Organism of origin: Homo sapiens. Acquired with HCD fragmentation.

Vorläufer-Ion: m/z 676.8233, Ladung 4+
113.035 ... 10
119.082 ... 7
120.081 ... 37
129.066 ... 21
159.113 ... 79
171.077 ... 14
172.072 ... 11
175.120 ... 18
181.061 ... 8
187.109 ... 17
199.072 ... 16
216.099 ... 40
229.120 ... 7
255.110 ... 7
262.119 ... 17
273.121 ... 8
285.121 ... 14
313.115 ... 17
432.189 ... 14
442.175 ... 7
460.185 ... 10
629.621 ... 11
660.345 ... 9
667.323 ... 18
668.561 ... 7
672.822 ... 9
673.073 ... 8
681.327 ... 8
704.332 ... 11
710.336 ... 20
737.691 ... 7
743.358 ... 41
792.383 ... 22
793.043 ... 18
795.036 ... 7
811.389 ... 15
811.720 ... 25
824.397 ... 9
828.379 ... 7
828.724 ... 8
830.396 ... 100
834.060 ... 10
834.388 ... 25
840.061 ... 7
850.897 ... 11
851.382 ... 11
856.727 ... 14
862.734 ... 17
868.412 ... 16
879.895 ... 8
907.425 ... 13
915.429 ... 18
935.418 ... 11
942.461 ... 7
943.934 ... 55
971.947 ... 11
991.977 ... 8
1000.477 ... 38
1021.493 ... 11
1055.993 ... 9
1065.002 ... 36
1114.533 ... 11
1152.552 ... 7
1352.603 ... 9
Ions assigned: 120.081 = imm(F) | 172.072 = internal-NG | 199.072 = b2-NH3+ | 216.099 = b2+ | 255.110 = b3-H2O+ | 262.119 = internal-GGF | 273.121 = b3+ | 313.115 = b4-NH3+ | 460.185 = b5-NH3+ | 660.345 = y5-H2O+ | 667.323 = y17+++ | 704.332 = b13-H2O++ | 710.336 = y18+++ | 743.358 = y19+++ | 792.383 = y20+++ | 811.389 = y21+++ | 811.720 = y21+++ 13C | 830.396 = y22+++ | 868.412 = y23+++ | 915.429 = y15++ | 935.418 = y16-NH3++ | 943.934 = y16++ | 1000.477 = y17++ | 1055.993 = y18-H2O++ | 1065.002 = y18++ | 1114.533 = y19++
Best candidate: TNGGFVELGPC[Carbamidomethyl]HRMGGN[Deamidated]QLFRINE - low / TNGGFVELGPC[Carbamidomethyl]HRMGGNQ[Deamidated]LFRINE - very low / TNGGFVELGPC[Carbamidomethyl]HRMGGNQLFRIN[Deamidated]E - very low
Same sequence; the site is what is uncertain.
From protein: N-acetylgalactosaminyltransferase 7 (GALNT7, Q86SF2); Species: Homo sapiens; Measured neutral mass: 2703.264 Da